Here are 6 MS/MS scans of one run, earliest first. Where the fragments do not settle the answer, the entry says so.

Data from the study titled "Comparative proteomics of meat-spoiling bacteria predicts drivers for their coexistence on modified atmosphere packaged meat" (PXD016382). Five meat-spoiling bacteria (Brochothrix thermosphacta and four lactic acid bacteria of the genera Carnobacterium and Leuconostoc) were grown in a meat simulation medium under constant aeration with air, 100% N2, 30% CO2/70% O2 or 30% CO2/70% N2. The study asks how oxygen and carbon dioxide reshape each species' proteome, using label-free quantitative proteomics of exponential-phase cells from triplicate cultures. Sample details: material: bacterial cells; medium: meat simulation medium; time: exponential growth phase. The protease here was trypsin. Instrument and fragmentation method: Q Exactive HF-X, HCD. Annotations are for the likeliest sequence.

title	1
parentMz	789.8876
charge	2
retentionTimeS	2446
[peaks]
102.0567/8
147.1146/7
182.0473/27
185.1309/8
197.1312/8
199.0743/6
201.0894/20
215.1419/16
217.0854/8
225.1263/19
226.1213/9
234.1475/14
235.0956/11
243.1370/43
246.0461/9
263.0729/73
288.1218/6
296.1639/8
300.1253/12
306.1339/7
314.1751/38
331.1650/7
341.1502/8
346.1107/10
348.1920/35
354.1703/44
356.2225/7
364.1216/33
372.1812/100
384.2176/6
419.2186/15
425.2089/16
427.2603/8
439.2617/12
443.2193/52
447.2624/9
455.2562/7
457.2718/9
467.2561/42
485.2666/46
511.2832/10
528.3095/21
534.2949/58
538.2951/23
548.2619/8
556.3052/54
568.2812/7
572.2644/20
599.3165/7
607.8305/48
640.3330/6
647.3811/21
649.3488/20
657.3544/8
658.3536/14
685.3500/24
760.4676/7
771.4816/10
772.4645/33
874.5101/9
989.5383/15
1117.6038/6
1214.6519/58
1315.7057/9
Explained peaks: 147.1146 -> y1, 234.1475 -> y2, 348.1920 -> y3, 447.2624 -> y4, 534.2949 -> y5, 647.3811 -> y6, 760.4676 -> y7, 874.5101 -> y8, 989.5383 -> y9, 1117.6038 -> y10, 1214.6519 -> y11, 607.8305 -> y11^2+, 1315.7057 -> y12, 658.3536 -> y12^2+, 263.0729 -> b2, 364.1216 -> b3, 331.1650 -> y3-NH3, 599.3165 -> y11-NH3^2+, 649.3488 -> y12-H2O^2+, 199.0743 -> b2-CH4SO, 300.1253 -> b3-CH4SO, 346.1107 -> b3-H2O, 341.1502 -> int(PQD), 568.2812 -> int(PQDNL)
Rank 1: DM[Oxidation]TPQDNLISVNSK via the M+1 peak
Match probability: 0.99
Could also be: none

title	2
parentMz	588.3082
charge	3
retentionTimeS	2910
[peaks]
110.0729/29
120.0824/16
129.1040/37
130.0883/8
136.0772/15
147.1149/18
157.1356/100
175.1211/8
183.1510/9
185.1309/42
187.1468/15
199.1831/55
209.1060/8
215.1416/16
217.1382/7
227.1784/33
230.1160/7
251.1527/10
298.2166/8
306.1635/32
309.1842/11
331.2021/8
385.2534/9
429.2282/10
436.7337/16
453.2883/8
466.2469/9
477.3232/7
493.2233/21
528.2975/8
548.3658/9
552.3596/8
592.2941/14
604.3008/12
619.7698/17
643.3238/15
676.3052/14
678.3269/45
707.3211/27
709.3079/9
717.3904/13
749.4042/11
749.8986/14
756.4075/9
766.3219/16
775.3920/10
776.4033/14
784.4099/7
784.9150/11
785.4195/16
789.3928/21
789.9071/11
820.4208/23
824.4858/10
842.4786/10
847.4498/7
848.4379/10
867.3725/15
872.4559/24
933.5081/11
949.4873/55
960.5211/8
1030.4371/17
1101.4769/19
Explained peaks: 175.1211 -> y1, 306.1635 -> y2, 709.3079 -> y6, 766.3219 -> y7, 867.3725 -> y8, 1030.4371 -> y9, 1101.4769 -> y10, 619.7698 -> y11^2+, 789.3928 -> y14^2+, 185.1309 -> b2, 298.2166 -> b3, 157.1356 -> a2, 477.3232 -> int(LLLH), 110.0729 -> imm. H, 136.0772 -> imm. Y
Rank 1: AILLLHAYTGSSNDMR via the M+1 peak
Match probability: 0.90
Could also be: none

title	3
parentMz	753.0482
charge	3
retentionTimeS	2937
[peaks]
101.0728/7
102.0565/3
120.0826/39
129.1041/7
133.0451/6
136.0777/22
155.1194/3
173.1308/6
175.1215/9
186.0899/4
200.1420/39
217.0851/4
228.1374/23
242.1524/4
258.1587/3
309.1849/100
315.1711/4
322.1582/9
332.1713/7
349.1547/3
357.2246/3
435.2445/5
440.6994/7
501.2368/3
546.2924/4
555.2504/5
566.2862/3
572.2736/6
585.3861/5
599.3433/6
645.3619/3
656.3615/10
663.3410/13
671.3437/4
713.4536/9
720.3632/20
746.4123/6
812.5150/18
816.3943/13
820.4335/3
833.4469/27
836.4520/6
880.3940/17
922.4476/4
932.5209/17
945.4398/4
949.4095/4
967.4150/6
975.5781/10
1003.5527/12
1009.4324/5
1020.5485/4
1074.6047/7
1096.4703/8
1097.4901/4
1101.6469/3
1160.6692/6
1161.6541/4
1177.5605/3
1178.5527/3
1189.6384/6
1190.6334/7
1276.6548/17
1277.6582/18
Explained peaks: 175.1215 -> y1, 322.1582 -> y2, 435.2445 -> y3, 566.2862 -> y4, 663.3410 -> y5, 332.1713 -> y5^2+, 720.3632 -> y6, 880.3940 -> y7, 440.6994 -> y7^2+, 1009.4324 -> y8, 1096.4703 -> y9, 585.3861 -> b5, 357.2246 -> b6^2+, 812.5150 -> b7, 975.5781 -> b8, 1160.6692 -> b10, 258.1587 -> y2-CH4SO, 599.3433 -> y5-CH4SO, 656.3615 -> y6-CH4SO, 816.3943 -> y7-CH4SO, 945.4398 -> y8-CH4SO, 228.1374 -> b4-NH3^2+, 349.1547 -> int(YGQ), 101.0728 -> imm. Q, 102.0565 -> imm. E, 120.0826 -> imm. F, 133.0451 -> imm. C(cam), 136.0777 -> imm. Y
Rank 1: KPVFLQVYGQSEC[Carbamidomethyl]GPMIM[Oxidation]R via the M+1 peak
Match probability: 0.98
Could also be: none

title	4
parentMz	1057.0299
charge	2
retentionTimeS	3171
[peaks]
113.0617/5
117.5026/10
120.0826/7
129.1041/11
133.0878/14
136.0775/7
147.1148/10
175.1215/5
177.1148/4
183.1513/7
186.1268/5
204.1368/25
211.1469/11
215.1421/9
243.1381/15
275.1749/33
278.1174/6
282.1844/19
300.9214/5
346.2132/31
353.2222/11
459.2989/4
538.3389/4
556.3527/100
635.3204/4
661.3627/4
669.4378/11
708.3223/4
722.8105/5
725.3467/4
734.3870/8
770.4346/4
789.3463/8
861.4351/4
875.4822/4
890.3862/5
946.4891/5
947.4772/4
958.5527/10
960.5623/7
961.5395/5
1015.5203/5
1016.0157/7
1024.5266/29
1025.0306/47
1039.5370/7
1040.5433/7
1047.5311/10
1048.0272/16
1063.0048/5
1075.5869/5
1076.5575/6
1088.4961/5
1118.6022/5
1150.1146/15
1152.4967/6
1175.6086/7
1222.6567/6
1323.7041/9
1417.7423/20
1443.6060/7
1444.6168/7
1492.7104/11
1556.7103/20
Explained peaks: 147.1148 -> y1, 204.1368 -> y2, 275.1749 -> y3, 346.2132 -> y4, 459.2989 -> y5, 556.3527 -> y6, 669.4378 -> y7, 960.5623 -> y9, 1075.5869 -> y10, 1222.6567 -> y11, 1323.7041 -> y12, 861.4351 -> y15^2+, 946.4891 -> y17^2+, 278.1174 -> b3, 789.3463 -> b7, 890.3862 -> b8, 1152.4967 -> b10, 1443.6060 -> b12, 1556.7103 -> b13, 129.1041 -> y1-H2O, 186.1268 -> y2-H2O, 725.3467 -> b7-CH4SO, 1088.4961 -> b10-CH4SO, 1492.7104 -> b13-CH4SO, 1024.5266 -> parent-CH4SO^2+, 1047.5311 -> parent-H2O^2+, 1048.0272 -> parent-NH3^2+, 183.1513 -> int(LP-CO), 211.1469 -> int(LP), 282.1844 -> int(PLA), 353.2222 -> int(PLAA), 120.0826 -> imm. F, 136.0775 -> imm. Y, 1025.0306 -> parent-CH4SO^2+ isotope, 1444.6168 -> b12 isotope
Rank 1: GYGIM[Oxidation]NHTFDQYLPLAAGK via the M+1 peak
Match probability: 0.99
Could also be: none

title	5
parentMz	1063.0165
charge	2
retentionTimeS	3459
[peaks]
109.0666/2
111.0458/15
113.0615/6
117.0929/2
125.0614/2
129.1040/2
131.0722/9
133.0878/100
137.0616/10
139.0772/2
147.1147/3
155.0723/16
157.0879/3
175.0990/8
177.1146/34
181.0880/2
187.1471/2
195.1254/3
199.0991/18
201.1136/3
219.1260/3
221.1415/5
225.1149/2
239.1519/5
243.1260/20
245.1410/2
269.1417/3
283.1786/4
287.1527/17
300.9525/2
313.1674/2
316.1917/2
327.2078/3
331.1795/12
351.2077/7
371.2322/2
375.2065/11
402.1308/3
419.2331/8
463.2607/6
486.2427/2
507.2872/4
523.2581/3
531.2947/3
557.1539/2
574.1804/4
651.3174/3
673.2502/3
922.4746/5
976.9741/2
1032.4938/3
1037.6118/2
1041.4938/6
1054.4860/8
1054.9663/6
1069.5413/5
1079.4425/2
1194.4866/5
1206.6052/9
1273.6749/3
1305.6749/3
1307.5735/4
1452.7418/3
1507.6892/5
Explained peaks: 531.2947 -> y5, 1194.4866 -> y11, 1307.5735 -> y12, 1507.6892 -> y14, 316.1917 -> b3, 486.2427 -> b5-H2O, 187.1471 -> a2
Rank 1: TITMGISLLDC[Carbamidomethyl]ADSDGEVAR via the M+1 peak
Match probability: 0.80
Could also be: none

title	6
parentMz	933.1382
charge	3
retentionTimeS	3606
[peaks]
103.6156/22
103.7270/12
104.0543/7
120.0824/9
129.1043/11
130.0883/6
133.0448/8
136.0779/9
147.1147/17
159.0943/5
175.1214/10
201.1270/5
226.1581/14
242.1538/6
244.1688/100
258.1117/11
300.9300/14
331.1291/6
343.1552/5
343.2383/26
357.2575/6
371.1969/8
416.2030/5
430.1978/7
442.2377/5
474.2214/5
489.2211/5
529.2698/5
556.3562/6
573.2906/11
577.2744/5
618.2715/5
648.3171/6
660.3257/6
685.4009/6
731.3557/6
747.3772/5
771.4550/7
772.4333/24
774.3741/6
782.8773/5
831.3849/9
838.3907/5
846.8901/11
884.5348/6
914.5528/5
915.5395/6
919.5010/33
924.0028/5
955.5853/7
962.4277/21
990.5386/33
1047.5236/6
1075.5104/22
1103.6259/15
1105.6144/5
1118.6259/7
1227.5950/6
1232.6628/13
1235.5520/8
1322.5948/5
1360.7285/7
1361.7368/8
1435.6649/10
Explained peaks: 147.1147 -> y1, 244.1688 -> y2, 343.2383 -> y3, 556.3562 -> y5, 685.4009 -> y6, 772.4333 -> y7, 919.5010 -> y8, 990.5386 -> y9, 1103.6259 -> y10, 1232.6628 -> y11, 1360.7285 -> y12, 474.2214 -> b4, 573.2906 -> b5, 660.3257 -> b6, 774.3741 -> b7, 831.3849 -> b8, 416.2030 -> b8^2+, 962.4277 -> b9, 1075.5104 -> b10, 1235.5520 -> b11, 618.2715 -> b11^2+, 1322.5948 -> b12, 1435.6649 -> b13, 846.8901 -> b15^2+, 129.1043 -> y1-H2O, 130.0883 -> y1-NH3, 226.1581 -> y2-H2O, 838.3907 -> b15-NH3^2+, 1047.5236 -> a10, 201.1270 -> int(SL), 242.1538 -> int(LQ), 258.1117 -> int(QE), 331.1291 -> int(SEN), 371.1969 -> int(LQE), 430.1978 -> int(EVSN), 442.2377 -> int(QELA), 489.2211 -> int(C[Carbamidomethyl]SLQ), 104.0543 -> imm. M, 120.0824 -> imm. F, 133.0448 -> imm. C(cam), 1361.7368 -> y12 isotope
Rank 1: MRGEVSNGMIC[Carbamidomethyl]SLQELAFSENVVPK via the M+2 peak
Match probability: 0.99
Could also be: none